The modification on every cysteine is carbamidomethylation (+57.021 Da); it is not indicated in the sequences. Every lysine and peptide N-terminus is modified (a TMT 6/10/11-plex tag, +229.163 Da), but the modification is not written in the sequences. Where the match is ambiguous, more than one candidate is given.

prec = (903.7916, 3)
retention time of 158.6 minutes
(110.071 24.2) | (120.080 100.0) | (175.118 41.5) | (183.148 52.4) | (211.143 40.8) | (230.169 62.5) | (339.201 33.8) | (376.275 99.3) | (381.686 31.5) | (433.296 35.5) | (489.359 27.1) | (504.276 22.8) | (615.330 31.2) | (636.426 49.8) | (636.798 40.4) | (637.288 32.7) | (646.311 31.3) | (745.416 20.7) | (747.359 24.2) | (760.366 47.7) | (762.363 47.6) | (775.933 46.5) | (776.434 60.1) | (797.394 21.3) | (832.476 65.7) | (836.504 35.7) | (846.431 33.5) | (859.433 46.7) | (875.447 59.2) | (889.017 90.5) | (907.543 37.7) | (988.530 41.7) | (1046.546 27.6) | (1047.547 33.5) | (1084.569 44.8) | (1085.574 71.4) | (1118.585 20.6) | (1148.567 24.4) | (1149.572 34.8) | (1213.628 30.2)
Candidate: QAADM[Oxidation]ILLDDNFASIVTGVEEGR, probability 90%
Share of listed intensity explained: 31%
Backbone bonds with an ion: 9 of 22
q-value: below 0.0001
Measured neutral mass: 2708.353 Da
Ion assignments: immonium F (120.080), y1+ (175.118), tag ion (230.169), b4+ (615.330), y6+ (646.311), y7+ (747.359), b5+ (762.363), y8+ (846.431), b6+ (875.447), b7+ (988.530), y10+ (1046.546), y10+ isotope (1047.547)
Probably mixed in: SQDAEVGDGTTSVTLLAAEFLK, charge 3, m/z 904.16; its peaks: y1+ (376.275), y2+ (489.359), y3+ (636.426), b5+ (760.366), y5+ (836.504), b6+ (859.433), y6+ (907.543)

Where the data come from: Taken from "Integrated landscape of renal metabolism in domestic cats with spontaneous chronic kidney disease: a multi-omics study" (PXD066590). Biological source: Felis catus. Recorded for this sample: material: kidney cortex. The protease used was trypsin. Instrument of acquisition: Orbitrap Fusion Lumos.